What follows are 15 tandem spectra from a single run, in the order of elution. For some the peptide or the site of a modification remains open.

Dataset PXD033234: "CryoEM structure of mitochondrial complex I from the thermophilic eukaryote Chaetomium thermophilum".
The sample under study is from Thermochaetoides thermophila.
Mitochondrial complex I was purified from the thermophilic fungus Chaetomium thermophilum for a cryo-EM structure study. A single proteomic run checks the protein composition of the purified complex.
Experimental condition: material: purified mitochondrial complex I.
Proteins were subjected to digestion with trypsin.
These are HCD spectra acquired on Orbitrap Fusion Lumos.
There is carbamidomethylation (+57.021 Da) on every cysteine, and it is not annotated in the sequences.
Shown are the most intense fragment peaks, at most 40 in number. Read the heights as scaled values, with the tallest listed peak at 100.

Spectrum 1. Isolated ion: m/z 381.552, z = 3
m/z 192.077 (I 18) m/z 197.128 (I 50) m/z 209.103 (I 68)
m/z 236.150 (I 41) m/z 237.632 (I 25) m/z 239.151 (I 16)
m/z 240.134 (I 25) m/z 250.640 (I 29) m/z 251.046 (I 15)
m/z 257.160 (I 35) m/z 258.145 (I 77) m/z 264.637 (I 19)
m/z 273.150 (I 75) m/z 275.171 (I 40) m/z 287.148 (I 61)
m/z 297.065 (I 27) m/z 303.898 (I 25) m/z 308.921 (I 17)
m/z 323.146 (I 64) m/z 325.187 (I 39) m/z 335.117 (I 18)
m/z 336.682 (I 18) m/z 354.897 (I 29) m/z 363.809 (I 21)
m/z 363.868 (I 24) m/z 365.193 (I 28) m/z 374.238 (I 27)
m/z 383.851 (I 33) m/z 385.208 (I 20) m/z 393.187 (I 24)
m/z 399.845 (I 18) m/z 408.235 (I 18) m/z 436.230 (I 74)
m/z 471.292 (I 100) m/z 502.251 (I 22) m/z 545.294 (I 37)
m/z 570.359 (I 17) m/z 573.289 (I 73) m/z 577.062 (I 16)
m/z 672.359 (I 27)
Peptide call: not identified
Measured neutral mass: 1141.634 Da

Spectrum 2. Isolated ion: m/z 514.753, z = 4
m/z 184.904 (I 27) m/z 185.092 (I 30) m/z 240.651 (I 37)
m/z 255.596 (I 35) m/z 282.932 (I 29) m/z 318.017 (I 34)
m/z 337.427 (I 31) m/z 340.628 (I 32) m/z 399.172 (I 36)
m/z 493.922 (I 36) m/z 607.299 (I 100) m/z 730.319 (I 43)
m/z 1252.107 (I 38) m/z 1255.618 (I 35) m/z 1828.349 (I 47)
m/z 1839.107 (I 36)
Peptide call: no reliable match
Measured neutral mass: 2054.983 Da

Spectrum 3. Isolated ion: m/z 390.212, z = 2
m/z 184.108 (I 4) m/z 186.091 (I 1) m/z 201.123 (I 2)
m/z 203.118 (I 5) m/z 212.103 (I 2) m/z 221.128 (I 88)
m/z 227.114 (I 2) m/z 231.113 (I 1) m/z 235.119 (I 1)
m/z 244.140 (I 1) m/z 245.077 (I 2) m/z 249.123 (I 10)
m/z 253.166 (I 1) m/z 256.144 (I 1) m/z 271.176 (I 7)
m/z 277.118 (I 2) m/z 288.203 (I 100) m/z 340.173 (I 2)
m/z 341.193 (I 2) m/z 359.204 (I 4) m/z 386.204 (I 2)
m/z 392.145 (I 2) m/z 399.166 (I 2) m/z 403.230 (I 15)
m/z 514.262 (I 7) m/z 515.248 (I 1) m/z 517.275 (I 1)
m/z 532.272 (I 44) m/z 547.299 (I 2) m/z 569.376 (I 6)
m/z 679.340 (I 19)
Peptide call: unidentified
Measured neutral mass: 778.409 Da

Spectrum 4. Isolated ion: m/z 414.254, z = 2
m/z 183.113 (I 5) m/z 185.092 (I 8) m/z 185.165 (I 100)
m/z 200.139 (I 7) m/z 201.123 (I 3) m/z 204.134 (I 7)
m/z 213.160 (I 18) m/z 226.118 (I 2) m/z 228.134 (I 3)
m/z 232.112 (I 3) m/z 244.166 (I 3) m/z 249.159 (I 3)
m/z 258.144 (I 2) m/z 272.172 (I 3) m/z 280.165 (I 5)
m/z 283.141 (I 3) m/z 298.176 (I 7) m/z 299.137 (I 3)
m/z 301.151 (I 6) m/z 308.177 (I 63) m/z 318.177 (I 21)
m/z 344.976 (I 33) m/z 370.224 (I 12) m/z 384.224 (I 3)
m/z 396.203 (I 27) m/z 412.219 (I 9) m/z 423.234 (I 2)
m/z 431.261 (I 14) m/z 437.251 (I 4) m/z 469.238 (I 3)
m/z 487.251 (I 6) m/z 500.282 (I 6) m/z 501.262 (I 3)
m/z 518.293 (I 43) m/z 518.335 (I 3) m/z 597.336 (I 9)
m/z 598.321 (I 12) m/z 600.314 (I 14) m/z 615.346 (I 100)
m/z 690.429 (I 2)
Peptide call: VIPSLNGK
Confidence: fairly high, 90%
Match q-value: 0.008
Source protein: Glyceraldehyde-3-phosphate dehydrogenase (CTHT_0004880, G0RXZ8)
Measured neutral mass: 826.493 Da
Identified fragments:
internal SL-H2O: 183.113
internal PS: 185.092
a2: 185.165
internal LN-CO: 200.139
internal SL: 201.123
y2: 204.134
b2: 213.160
internal LN: 228.134
internal IPS-H2O: 280.165
internal IPS: 298.176
y3-NH3: 301.151
y6++: 308.177
y3: 318.177
internal PSLN: 412.219
y4: 431.261
internal PSLNG: 469.238
y5-H2O: 500.282
y5-NH3: 501.262
y5: 518.293
y6-H2O: 597.336
y6-NH3: 598.321
y6: 615.346

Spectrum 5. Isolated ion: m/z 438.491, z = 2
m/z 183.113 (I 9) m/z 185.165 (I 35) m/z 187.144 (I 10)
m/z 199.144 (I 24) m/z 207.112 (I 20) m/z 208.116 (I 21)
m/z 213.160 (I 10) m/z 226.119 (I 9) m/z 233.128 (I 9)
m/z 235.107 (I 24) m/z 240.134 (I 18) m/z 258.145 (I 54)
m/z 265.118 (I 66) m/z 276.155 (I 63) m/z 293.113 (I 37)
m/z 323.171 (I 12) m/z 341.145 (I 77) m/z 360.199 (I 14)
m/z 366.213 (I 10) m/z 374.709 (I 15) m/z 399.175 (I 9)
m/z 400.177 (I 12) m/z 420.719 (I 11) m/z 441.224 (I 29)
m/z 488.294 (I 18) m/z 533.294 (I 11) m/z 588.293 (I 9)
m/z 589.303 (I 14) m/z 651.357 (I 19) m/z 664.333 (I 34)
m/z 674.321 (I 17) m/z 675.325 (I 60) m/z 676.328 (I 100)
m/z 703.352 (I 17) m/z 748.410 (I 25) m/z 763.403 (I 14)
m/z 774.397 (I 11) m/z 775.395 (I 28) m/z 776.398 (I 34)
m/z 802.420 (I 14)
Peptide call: not identified
Measured neutral mass: 874.967 Da

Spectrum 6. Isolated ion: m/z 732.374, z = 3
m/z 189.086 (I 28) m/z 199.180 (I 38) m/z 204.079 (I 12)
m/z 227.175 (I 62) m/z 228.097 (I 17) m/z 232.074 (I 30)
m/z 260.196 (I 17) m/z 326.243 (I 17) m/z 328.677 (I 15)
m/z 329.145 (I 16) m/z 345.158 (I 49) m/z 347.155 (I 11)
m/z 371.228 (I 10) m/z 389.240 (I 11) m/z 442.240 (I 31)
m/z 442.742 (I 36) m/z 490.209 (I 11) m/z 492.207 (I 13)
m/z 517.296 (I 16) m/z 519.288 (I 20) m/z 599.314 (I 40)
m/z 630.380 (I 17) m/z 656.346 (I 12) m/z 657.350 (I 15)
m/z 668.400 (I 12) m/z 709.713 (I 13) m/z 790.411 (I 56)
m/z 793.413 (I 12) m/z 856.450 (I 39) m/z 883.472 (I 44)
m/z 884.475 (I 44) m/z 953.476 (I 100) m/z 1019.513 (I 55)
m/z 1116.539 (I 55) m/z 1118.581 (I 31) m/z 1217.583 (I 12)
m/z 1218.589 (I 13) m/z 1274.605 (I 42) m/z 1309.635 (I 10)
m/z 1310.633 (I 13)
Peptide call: unassigned
Measured neutral mass: 2194.100 Da

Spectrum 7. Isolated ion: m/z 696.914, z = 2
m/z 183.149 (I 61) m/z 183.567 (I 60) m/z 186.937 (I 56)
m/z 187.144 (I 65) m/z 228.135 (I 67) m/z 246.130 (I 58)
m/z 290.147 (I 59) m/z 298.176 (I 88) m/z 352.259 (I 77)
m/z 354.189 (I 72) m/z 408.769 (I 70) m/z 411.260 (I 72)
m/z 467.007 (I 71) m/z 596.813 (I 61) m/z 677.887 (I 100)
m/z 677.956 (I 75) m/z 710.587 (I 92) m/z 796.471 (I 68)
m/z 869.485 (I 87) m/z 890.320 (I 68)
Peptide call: SPLLLATPPQVTR
Confidence: low, 60%
Measured neutral mass: 1391.813 Da
Identified fragments:
b3: 298.176
b4: 411.260
y8: 869.485

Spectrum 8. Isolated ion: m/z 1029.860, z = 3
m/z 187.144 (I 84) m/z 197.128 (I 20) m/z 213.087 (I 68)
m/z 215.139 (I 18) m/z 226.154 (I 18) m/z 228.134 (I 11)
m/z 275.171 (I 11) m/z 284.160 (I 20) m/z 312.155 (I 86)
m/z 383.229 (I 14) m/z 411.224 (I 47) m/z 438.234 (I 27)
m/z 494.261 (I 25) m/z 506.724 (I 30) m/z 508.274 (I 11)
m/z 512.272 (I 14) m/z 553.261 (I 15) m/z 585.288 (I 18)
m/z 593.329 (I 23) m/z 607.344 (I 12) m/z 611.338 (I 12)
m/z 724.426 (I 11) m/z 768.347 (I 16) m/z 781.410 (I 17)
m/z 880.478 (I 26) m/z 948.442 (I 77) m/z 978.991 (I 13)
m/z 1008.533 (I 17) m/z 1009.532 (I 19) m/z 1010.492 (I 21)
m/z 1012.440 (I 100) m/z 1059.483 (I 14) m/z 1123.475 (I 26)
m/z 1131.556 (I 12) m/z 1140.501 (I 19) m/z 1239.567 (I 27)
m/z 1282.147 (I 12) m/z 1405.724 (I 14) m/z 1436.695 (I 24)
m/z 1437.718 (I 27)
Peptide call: unassigned
Measured neutral mass: 3086.558 Da
Part of the spectrum fits: TLPDVVTVIEPKEETPVVQPM[+15.9949]SQDYGAK, 3+, precursor 1029.52. Ions: b2 215.139, y3 275.171, y4 438.234, y5 553.261, y7 768.347, y9 1012.440, y10 1140.501, y11 1239.567

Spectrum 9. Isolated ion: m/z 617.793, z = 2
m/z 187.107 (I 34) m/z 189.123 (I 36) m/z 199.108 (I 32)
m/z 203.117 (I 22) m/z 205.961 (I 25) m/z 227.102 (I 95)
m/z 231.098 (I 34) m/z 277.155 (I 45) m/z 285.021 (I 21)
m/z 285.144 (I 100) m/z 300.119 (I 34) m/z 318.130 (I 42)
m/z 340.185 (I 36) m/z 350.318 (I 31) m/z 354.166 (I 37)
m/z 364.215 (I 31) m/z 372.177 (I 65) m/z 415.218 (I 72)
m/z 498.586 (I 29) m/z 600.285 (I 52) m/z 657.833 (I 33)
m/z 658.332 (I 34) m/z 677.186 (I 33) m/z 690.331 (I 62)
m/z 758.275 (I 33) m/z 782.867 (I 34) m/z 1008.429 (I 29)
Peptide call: none found
Measured neutral mass: 1233.571 Da

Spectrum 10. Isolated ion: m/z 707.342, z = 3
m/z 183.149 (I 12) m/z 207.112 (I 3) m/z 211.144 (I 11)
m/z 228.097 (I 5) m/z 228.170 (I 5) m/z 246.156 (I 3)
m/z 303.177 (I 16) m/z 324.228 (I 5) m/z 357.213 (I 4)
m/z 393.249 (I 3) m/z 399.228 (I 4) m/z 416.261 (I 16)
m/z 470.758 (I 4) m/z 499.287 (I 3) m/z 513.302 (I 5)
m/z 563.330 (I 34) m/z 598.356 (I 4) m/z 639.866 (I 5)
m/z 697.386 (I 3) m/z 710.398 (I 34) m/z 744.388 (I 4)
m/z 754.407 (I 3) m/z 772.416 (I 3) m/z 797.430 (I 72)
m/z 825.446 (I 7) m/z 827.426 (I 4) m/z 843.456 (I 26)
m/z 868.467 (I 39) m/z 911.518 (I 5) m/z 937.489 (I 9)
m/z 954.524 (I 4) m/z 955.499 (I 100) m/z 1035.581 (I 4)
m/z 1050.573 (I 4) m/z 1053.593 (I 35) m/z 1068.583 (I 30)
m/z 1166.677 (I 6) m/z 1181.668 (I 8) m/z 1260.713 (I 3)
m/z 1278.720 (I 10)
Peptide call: HASRHETSADNAIDPELTR
Confidence: low, 45%
Measured neutral mass: 2119.004 Da
Identified fragments:
y7-H2O: 825.446
y7: 843.456
Another precursor seems to contribute: VKEIGASSAPLLSASFFIGAR, 3+, precursor 707.73. Ions: b2 228.170, y2 246.156, y3 303.177, b3 357.213, y4 416.261, y5 563.330, b6 598.356, y6 710.398, b8 772.416, y7 797.430, y8 868.467, y9 955.499, b11 1053.593, y10 1068.583, b12 1166.677, y11 1181.668, y12 1278.720

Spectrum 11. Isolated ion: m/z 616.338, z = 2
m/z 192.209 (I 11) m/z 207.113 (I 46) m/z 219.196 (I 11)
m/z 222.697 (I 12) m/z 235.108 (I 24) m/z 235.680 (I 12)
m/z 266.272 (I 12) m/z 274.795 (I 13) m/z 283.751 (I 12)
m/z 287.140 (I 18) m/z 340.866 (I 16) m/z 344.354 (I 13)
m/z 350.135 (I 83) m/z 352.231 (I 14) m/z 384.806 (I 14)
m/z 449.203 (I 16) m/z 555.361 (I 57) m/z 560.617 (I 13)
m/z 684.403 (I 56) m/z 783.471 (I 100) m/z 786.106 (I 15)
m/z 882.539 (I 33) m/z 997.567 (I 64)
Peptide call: unassigned
Measured neutral mass: 1230.661 Da

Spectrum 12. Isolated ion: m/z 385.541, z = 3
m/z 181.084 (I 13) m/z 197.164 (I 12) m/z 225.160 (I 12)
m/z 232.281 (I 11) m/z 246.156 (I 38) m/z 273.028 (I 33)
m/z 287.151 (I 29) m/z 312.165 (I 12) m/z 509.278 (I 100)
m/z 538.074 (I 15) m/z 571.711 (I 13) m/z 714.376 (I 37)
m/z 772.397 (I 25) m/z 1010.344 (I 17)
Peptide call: no confident match
Measured neutral mass: 1153.601 Da

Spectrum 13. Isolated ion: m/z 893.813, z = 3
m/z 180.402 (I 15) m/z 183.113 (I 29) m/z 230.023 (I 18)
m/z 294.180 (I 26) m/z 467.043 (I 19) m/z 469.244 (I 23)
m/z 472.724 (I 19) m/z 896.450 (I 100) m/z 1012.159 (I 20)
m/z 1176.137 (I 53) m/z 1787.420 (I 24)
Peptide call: VTEPFLQLLSVEKEAVPDTFAAFK
Confidence: low, 60%
Measured neutral mass: 2678.417 Da
Identified fragments:
y3++: 183.113
y2: 294.180
y8: 896.450

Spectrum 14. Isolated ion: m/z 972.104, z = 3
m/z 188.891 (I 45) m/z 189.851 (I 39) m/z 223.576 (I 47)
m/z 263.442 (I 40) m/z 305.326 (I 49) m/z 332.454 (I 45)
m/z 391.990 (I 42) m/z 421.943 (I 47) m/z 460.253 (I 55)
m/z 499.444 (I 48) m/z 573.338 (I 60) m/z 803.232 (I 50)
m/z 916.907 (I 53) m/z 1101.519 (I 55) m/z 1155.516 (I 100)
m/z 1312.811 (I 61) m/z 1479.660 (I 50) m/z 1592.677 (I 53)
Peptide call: QGSFWPMTFGLACCAVEMMHLSTPR
Confidence: low, 60%
Measured neutral mass: 2913.290 Da
Identified fragments:
y4: 460.253
y5: 573.338
y16++: 916.907
y9: 1101.519

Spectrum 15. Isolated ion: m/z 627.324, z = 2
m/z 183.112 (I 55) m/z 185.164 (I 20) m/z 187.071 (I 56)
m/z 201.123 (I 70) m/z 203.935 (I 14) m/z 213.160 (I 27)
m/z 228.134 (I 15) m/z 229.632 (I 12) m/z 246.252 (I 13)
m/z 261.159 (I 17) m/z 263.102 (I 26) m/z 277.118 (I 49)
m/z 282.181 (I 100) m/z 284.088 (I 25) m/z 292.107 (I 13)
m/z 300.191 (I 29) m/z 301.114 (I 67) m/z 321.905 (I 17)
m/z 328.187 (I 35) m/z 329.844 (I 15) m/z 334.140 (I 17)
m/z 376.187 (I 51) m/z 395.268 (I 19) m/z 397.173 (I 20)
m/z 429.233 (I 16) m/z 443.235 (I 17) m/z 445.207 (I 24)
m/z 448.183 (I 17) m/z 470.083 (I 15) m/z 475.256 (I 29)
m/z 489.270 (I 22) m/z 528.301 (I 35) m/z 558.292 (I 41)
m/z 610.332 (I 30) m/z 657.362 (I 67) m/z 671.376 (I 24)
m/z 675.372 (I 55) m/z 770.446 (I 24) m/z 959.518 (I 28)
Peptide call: VTVLDFINGEF
Confidence: fairly high, 85%
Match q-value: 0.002
Source protein: Stress-response A/B barrel domain-containing protein (CTHT_0071890, G0SFR9)
Measured neutral mass: 1252.633 Da
Identified fragments:
b2-H2O: 183.112
internal VL-CO: 185.164
internal GE: 187.071
b2: 201.123
internal VL: 213.160
internal IN: 228.134
internal FI: 261.159
internal DF: 263.102
y2-H2O: 277.118
b3-H2O: 282.181
b3: 300.191
internal NGE: 301.114
internal VLD: 328.187
y3-H2O: 334.140
internal LDF: 376.187
b4-H2O: 395.268
internal TVLD: 429.233
y4-H2O: 448.183
internal VLDF: 475.256
internal LDFI: 489.270
b5: 528.301
b6-H2O: 657.362
b6: 675.372
b7-H2O: 770.446
b9: 959.518